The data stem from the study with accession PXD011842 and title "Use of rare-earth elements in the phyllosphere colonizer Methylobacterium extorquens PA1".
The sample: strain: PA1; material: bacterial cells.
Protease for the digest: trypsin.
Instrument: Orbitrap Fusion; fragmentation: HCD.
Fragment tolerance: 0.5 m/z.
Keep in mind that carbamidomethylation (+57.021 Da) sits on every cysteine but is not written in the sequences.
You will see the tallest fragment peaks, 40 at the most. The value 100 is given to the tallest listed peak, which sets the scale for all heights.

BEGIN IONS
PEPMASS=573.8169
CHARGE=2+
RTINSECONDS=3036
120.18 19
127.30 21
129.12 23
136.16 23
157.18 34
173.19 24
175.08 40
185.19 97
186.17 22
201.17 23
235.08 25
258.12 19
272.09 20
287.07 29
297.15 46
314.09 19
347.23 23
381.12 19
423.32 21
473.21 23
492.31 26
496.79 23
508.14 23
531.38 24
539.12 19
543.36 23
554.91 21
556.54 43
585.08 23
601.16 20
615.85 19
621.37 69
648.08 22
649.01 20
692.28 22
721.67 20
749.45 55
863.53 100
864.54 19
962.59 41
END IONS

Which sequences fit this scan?
LAVNGAEFVAR
How sure: secure, 99%

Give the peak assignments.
[(120.18, "imm(F)"), (157.18, "a2 or y1-H2O"), (175.08, "y1"), (185.19, "b2"), (492.31, "y4"), (621.37, "y5"), (692.28, "y6"), (749.45, "y7"), (863.53, "y8"), (864.54, "y8 isotope"), (962.59, "y9")]

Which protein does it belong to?
Exopolyphosphatase (BK022_11300, A0A1S1P5P8), residues 132 to 142.

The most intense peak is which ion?
The peak at m/z 863.53 belongs to y8, i.e. the last 8 residues (NGAEFVAR), charge 1+.

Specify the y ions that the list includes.
y1, y4, y5, y6, y7, y8 and y9.

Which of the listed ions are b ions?
b2.